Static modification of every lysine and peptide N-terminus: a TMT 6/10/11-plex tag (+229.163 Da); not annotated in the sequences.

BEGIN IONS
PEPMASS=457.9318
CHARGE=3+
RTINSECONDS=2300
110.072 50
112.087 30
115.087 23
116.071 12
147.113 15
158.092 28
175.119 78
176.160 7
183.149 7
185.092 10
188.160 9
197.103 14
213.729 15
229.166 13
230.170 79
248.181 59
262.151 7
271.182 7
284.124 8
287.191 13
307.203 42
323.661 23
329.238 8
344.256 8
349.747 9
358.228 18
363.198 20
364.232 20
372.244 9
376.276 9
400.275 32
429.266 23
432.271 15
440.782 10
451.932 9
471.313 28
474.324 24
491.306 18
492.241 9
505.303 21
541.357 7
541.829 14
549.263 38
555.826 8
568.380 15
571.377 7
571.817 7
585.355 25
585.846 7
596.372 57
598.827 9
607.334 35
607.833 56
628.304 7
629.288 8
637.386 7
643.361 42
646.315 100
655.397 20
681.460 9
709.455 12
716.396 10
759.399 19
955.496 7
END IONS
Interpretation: GLGRLPGETSR
Confidence in the match: firm, 99%
Calculated monoisotopic mass: 1370.7833 Da
Mass error: -7.1 ppm
Matched intensity: 50%
Backbone bonds with an ion: 9 of 10
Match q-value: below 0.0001
Order not shown by the fragments: G3-R4
Annotation:
  175.119 y1
  262.151 y2
  363.198 y3
  492.241 y4
  549.263 y5
  646.315 y6
  323.661 y6^2
  759.399 y7
  287.191 b1
  400.275 b2
  307.203 b4^2
  440.782 b7^2
  505.303 b8^2
  555.826 b9^2
  158.092 y1-NH3
  628.304 y6-H2O
  629.288 y6-NH3
  955.496 y9-NH3
  596.372 b4-NH3
  709.455 b5-NH3
  432.271 b7-NH3^2
  451.932 p-H2O^3
  284.124 internal-PGE
  112.087 R-NH3 immonium
  230.170 cleaved tag

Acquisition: This one is from Equus caballus. Recorded for this sample: strain: Warmblood; material: gluteus medius muscle; mixed groups: myofibrillar myopathy and control horses in one TMT10 set; extract: RIPA buffer protein extract, tryptic peptides. Peptides were produced with trypsin as the protease. The experiment used Q Exactive HF as its mass spectrometer.